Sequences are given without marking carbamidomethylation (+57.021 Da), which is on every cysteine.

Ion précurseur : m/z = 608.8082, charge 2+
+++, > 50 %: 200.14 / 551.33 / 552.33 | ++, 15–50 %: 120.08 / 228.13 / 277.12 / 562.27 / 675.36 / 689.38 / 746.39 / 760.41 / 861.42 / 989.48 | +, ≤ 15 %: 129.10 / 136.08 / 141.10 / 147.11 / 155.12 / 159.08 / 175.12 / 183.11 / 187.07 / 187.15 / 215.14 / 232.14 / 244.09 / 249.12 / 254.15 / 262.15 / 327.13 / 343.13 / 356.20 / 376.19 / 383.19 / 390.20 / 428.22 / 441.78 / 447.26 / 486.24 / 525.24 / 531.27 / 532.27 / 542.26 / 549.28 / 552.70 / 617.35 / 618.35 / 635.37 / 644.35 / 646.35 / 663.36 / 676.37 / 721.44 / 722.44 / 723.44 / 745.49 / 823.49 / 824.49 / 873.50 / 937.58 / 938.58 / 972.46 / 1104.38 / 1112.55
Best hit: NIQDAIWNSR
Conf.: 99%
Calculated monoisotopic mass: 1215.5996 Da
Cleavages seen: 8 of 9
Taxon: Homo sapiens
Observed mass: 1215.602 Da
Residues whose order the peaks leave open: N1-I2
Fragment annotation:
- y1, 175.12
- a2, 200.14
- b2, 228.13
- y2, 262.15
- b3, 356.20
- y3, 376.19
- int IQDA, 428.22
- y8-H2O^2, 486.24
- b5-NH3, 525.24
- b5, 542.26
- y4, 562.27
- y5, 675.36
- y6, 746.39
- y7, 861.42
- y8-NH3, 972.46
- y8, 989.48

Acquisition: The sample material stems from Homo sapiens. The data were collected using HCD fragmentation.